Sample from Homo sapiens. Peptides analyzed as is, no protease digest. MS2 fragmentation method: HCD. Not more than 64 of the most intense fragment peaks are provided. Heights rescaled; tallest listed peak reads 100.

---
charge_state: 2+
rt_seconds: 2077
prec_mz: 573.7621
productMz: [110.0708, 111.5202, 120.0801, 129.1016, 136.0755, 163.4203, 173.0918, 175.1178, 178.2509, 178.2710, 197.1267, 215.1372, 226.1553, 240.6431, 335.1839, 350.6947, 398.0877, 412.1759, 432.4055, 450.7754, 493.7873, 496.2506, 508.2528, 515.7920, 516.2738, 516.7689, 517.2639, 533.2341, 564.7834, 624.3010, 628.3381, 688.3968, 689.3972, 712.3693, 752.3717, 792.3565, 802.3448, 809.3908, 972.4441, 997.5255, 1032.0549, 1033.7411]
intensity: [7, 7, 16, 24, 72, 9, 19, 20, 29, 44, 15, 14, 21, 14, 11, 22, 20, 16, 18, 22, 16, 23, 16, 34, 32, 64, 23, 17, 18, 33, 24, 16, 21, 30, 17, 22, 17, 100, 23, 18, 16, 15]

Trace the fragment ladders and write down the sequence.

The 2+ precursor at m/z 573.7621 corresponds to a neutral mass of 1145.510 Da.

Series: y; read from: C-terminus; start: water plus a proton (19.018):
y1 175.1178: +156.1000 = R
y 496.2506: +321.1328 = an unread stretch
y 624.3010: +128.0504 = Q
y 752.3717: +128.0707 = Q
y 809.3908: +57.0191 = G
y 972.4441: +163.0533 = Y
Going from the last y ion to the whole peptide (MH+): 174.07 = perhaps S + S

Partial sequence: [174.07]YGQQ[321.1328]R.

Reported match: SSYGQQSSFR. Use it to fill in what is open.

174.07: SS, 174.064 by calculation
321.1328: SSF, 321.132 by calculation
Total: 1145.510 Da calculated, 1145.510 Da from the precursor.

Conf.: 0.99
Annotation: 120.0801 = Imm-F, 136.0755 = Imm-Y, 175.1178 = y1, 496.2506 = y4, 624.3010 = y5, 752.3717 = y6, 792.3565 = y7-NH3, 809.3908 = y7, 972.4441 = y8